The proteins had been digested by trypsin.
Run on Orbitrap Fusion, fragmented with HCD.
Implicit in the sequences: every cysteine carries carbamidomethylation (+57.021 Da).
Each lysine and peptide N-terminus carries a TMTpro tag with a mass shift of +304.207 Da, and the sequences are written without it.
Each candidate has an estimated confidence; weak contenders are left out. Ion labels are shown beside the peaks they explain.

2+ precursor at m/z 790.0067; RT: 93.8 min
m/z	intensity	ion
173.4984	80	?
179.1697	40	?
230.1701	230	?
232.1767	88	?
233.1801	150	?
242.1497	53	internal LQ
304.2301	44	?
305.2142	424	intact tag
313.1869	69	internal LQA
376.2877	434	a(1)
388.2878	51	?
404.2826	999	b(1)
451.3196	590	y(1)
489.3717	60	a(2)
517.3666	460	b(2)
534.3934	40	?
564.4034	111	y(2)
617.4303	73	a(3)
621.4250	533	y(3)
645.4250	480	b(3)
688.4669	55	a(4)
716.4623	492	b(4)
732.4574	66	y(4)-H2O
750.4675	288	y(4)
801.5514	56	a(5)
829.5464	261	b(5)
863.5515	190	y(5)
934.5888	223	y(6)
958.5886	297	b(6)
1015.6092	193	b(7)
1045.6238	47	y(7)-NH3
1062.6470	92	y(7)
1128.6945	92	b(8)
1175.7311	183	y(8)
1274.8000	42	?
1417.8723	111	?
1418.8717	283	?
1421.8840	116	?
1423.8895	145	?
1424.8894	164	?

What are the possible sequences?
VLQALEGLK
Estimated probability: 0.99

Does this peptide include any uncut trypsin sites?
None.

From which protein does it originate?
Small ribosomal subunit protein eS19 (Rps19, P17074), residues 103 to 111; number of other genes with the same peptide: 6.

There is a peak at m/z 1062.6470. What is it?
At m/z 1062.6470 the ion is y(7), which denotes the last 7 residues (QALEGLK), charge 1+.

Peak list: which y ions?
y1, y2, y3, y4, y5, y6, y7 and y8.